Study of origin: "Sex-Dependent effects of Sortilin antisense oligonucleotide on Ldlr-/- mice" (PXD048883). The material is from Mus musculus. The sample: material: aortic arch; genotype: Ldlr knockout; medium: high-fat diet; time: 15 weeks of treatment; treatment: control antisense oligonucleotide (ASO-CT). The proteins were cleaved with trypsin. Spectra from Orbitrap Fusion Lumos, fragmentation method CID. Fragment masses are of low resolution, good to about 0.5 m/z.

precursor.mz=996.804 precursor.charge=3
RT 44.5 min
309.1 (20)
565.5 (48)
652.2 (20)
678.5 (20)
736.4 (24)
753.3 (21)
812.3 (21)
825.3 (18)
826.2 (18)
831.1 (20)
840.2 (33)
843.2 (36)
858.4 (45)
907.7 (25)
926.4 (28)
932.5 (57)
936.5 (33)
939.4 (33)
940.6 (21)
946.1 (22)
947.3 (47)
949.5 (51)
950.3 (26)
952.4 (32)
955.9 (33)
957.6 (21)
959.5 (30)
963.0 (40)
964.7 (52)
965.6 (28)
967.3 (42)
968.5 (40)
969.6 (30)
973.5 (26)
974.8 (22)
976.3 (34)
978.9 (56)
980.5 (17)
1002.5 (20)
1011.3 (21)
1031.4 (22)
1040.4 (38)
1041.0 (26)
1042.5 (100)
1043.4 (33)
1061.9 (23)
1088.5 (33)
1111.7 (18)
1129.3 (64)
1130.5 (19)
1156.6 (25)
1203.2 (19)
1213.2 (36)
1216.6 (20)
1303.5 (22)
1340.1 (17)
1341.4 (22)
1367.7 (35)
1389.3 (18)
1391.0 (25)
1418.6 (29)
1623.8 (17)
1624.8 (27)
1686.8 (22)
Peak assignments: b6+ or y11++ = 565.5 | y13++ = 652.2 | b7+ = 678.5 | y15++ = 753.3 | y17++ = 840.2 | b18++ = 843.2 | y8+ = 858.4 | b10-H2O+ = 949.5 | b10-H2O+ isotope = 950.3 | y30+++ = 959.5 | y20++ = 963.0 | b10+ = 967.3 | y21-H2O++ = 1002.5 | y21++ = 1011.3 | y10+ = 1042.5 | y10+ isotope = 1043.4 | y22++ = 1061.9 | y11+ = 1129.3 | y12+ = 1216.6 | y13+ = 1303.5 | y14+ = 1418.6
Interpretation: LPGPSLISTTPASSSSSN(+0.98)SSSPSPSDTSSHK
P(correct): 0.90
Modified residues: deamidation on N18
Formula: C122H198N34O53
Calculated mass: 2987.3843 Da
Backbone bonds with an ion: 13 of 30
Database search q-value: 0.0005
Source protein: Smoothelin (Smtn, Q921U8)
Residues the ladder does not order: P2-I7, S8-T9, A12-S14, P22-S23, P24-K31